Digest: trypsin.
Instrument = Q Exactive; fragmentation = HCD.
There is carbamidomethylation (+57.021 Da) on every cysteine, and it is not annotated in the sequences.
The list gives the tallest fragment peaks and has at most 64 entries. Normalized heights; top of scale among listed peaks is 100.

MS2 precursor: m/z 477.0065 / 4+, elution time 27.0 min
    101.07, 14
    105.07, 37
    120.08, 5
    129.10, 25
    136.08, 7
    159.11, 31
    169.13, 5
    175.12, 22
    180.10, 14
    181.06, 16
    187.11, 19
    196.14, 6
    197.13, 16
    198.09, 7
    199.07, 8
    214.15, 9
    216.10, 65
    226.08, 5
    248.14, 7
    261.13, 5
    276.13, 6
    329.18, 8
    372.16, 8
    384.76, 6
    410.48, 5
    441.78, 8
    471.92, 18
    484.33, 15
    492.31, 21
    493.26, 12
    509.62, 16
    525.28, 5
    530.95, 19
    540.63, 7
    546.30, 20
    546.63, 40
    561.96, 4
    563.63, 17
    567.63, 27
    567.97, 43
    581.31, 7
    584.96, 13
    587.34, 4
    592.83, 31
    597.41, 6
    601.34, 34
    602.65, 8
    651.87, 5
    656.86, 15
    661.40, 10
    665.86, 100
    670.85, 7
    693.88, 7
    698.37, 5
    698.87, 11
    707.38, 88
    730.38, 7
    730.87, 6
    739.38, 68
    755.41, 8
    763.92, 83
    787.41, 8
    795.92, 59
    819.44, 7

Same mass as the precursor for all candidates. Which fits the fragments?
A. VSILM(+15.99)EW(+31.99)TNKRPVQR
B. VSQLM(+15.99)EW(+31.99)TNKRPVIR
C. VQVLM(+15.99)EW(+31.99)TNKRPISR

Option B. Matched b and y ions by option: 3 for A, 13 for B and 2 for C.

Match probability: 0.90
Fragment ions: 665.86 is y10 2+, 707.38 is y11-CH4SO 2+, 763.92 is y12-CH4SO 2+, 739.38 is y11 2+, 795.92 is y12 2+, 601.34 is y9 2+, 592.83 is y9-NH3 2+, 159.11 is a2, 175.12 is y1, 492.31 is y8 2+, 530.95 is y12 3+, 187.11 is b2, 656.86 is y10-H2O 2+, 484.33 is y4, 101.07 is immonium Q, 493.26 is y11 3+, 329.18 is int SQL, 602.65 is y14 3+, 441.78 is y7 2+, 787.41 is y12-NH3 2+, 730.38 is y11-H2O 2+, 384.76 is y6 2+, 730.87 is y11-NH3 2+